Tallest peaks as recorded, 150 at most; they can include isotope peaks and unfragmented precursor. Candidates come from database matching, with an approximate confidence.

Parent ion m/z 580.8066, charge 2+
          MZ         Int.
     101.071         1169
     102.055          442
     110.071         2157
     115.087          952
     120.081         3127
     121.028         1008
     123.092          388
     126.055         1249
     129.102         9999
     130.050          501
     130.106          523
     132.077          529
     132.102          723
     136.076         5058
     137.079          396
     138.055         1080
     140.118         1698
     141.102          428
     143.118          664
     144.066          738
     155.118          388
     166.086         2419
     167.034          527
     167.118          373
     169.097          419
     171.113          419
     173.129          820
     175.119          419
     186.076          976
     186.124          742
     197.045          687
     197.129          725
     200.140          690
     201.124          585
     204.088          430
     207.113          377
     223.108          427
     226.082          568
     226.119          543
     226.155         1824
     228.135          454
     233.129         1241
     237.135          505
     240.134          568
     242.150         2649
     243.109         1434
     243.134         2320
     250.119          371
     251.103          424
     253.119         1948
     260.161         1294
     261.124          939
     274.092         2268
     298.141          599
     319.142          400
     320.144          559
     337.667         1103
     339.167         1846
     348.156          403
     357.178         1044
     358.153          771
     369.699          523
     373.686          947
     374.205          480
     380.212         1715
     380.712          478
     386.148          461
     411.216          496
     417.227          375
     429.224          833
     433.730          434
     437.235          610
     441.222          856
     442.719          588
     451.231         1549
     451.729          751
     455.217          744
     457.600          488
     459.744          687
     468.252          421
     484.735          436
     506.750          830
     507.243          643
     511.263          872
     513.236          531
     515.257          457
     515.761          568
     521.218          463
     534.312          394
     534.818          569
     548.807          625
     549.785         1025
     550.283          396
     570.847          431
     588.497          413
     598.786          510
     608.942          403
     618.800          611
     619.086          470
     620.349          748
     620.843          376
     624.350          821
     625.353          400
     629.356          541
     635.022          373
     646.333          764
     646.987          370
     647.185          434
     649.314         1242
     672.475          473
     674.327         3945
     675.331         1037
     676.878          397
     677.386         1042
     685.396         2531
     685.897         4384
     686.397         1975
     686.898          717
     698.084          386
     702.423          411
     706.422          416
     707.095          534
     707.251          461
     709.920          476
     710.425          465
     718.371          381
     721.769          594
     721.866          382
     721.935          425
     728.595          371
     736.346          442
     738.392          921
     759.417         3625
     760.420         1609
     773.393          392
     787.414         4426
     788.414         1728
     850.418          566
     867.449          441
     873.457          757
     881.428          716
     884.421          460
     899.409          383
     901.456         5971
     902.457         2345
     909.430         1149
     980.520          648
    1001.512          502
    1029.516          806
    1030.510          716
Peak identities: 132.10 y1 +L; 260.16 y2 +Q; 374.21 y3 +N; 261.12 b2 +YP; 417.23 b3 +R; 674.33 b5 +EQ; 337.67 b5++; 787.41 b6 +I; 901.46 b7 +N; 451.23 b7++; 1029.52 b8 +Q; 515.26 b8++; 242.15 y2-H2O; 243.13 y2-NH3; 357.18 y3-NH3; 980.52 y8-NH3; 884.42 b7-NH3; 442.72 b7-NH3++; 506.75 b8-NH3++; 233.13 a2; 646.33 a5; 759.42 a6; 873.46 a7; 511.26 PREQ internal; 624.35 PREQI internal; 738.39 PREQIN internal; 101.07 imm(Q); 102.06 imm(E); 136.08 imm(Y); 137.08 imm(Y) 13C; 451.73 b7++ 13C; 515.76 b8++ 13C; 625.35 PREQI internal 13C; 675.33 b5 13C; 760.42 a6 13C; 788.41 b6 13C; 902.46 b7 13C
Best candidate: YPREQINQL, almost certain
Formula: C51H81N15O16; Calculated monoisotopic mass: 1159.5986 Da; Precursor error: +0.1 ppm; Intensity explained: 37%; Cleavages seen: 6 of 8; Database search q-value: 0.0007; Residues the ladder does not order: Y1-P2, E4-Q5

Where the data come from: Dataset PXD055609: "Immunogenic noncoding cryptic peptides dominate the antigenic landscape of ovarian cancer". Species of origin: Homo sapiens. Tumor tissue or ascites cells lysed in detergent buffer, precleared on Protein A-Sepharose, HLA class I-peptide complexes immunoaffinity-enriched, peptides eluted with 1% TFA and C18 stage-tip purified; LC-MS/MS on Orbitrap Eclipse, searched against RNA-seq-derived noncoding database. The sample: clinical group: metastatic ovarian cancer; extract: HLA class I immunopeptidome. Peptides analyzed as is, no protease digest. MS2 spectra: HCD, acquired on Orbitrap Eclipse.